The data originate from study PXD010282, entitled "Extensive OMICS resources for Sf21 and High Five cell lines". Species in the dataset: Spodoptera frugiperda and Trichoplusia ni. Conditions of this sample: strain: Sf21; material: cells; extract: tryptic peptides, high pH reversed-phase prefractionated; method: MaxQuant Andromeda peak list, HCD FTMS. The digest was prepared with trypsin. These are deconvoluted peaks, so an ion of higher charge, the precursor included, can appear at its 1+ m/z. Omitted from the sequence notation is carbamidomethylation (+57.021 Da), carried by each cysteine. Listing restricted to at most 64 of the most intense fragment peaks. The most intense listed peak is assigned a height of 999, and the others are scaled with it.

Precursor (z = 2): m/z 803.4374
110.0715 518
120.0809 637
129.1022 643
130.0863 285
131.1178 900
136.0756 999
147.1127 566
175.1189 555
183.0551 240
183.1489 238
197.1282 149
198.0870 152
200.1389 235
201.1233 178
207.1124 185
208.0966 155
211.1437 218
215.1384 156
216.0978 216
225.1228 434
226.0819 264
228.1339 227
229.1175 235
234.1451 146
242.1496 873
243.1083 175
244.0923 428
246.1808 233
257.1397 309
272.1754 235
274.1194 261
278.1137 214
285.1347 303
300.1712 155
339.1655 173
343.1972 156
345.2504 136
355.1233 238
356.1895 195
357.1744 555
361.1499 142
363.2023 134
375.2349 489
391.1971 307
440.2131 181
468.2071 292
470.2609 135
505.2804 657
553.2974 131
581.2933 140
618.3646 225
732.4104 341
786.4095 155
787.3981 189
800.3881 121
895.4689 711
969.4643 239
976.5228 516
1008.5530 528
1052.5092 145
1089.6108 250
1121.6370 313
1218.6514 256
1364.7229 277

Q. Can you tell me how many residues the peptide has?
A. Residues: 13.

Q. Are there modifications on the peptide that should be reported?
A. Modifications to report: none.

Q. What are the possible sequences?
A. LQNELLYNICVVK - 99%

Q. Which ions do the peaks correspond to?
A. y1 = 147.1127, y2 = 246.1808, y3 = 345.2504, y4 = 505.2804, y5 = 618.3646, y6 = 732.4104, y7 = 895.4689, y8 = 1008.5530, y9 = 1121.6370, y11 = 1364.7229, b2 = 242.1496, b3 = 356.1895, y1-18 = 129.1022, y1-17 = 130.0863, b2-17 = 225.1228, b3-17 = 339.1655, b4-17 = 468.2071, b5-17 = 581.2933, int NEL = 357.1744, int LYN = 391.1971, int NELL = 470.2609, Y immonium = 136.0756

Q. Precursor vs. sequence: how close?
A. The calculated value is m/z 803.4371, and the resulting error is +0.4 ppm.

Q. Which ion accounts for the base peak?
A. For m/z 136.0756, the assignment is Y immonium: the immonium ion of tyrosine.

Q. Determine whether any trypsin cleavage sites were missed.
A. Count: 0.